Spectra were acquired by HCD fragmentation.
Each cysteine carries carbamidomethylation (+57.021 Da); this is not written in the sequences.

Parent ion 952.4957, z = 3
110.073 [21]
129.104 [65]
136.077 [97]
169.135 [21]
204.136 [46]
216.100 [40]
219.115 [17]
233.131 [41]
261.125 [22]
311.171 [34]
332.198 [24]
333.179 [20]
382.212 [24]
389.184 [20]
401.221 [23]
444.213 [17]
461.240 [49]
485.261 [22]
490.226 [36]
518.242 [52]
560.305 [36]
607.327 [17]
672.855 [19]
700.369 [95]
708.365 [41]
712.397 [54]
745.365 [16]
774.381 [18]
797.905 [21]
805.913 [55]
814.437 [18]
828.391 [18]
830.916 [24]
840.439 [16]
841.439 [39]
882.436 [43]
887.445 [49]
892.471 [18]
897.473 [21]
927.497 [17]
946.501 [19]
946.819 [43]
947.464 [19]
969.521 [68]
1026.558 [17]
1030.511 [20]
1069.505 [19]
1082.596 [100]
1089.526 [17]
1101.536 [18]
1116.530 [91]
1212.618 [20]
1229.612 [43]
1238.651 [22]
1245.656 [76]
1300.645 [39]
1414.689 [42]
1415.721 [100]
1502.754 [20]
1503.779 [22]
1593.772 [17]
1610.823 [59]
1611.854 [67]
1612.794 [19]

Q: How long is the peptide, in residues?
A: Residues: 24.

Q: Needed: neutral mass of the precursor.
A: The expression (m/z − 1.00728) × 3 evaluates to 2854.465 Da.

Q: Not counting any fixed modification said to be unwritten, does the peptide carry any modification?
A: The answer is no.

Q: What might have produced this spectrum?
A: LKENNIEQIYPVNAISFHNIHNTF [firm, 99%]

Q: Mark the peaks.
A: 1082.596 (b9), 136.077 (imm Y), 1116.530 (y9), 1245.656 (b10), 969.521 (b8), 1610.823 (y14), 805.913 (y14(2+)), 712.397 (b6), 518.242 (y4), 887.445 (y15(2+)), 882.436 (y7), 1229.612 (y10), 946.819 (p-NH3(3+)), 1414.689 (y12), 233.131 (int YP-CO), 216.100 (int NT), 1300.645 (y11), 841.439 (b7), 311.171 (int PVN), 382.212 (int PVNA), 261.125 (int YP), 485.261 (b8(2+)), 110.073 (imm H), 946.501 (p-H2O(3+)), 1593.772 (y14-NH3), 745.365 (y6)

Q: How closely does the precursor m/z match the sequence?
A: Expected m/z 952.4874; deviation +8.8 ppm.

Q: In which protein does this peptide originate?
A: Mitotic checkpoint protein BUB3 (BUB3, O43684), residues 226 to 249.

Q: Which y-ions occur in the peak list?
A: y4, y6, y7, y9, y10, y11, y12, y14 and y15.